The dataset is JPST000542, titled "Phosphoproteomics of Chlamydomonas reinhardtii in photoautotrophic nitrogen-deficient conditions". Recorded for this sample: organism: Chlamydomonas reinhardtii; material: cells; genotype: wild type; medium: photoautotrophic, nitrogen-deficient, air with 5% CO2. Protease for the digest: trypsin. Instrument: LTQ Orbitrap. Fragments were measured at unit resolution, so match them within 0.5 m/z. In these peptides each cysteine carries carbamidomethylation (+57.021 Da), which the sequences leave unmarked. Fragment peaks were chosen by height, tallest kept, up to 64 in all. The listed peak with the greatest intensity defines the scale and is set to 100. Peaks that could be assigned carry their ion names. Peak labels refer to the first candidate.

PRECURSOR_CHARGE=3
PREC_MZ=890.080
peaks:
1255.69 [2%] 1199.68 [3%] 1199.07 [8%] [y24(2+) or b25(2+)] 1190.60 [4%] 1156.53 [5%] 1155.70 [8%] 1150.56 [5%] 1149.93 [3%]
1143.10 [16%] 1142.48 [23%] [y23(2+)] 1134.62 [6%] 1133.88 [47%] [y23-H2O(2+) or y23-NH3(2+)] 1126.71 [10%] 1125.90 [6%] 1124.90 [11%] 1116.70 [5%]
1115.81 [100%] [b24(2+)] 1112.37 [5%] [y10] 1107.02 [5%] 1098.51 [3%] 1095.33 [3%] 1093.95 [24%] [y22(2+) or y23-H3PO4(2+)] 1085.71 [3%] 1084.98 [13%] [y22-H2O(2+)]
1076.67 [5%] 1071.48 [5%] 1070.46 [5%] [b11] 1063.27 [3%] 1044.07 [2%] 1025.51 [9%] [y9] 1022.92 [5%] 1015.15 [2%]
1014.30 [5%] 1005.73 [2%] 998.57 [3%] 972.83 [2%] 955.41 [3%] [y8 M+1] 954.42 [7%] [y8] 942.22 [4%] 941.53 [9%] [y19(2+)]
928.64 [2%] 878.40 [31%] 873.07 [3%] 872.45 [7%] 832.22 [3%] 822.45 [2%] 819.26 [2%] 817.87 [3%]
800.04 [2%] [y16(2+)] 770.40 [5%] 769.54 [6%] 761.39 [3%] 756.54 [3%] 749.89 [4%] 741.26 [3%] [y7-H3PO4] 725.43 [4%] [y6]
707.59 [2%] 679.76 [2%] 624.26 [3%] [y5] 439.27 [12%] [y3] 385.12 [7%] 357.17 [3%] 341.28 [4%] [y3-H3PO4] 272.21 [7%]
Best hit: SLALPTGM[Oxidation]PSVLAGGSTSADNTNAS[Phospho]PR 98%
Modifications: oxidation on M8 and phosphorylation on S25
Molecular formula: C106H179N32O44PS
Bonds covered: 9 of 26
Order not fixed by the main ion series: S1-L4, P5-M8, P9-V11, L12-T17, D20-N21, N23-A24, S25-R27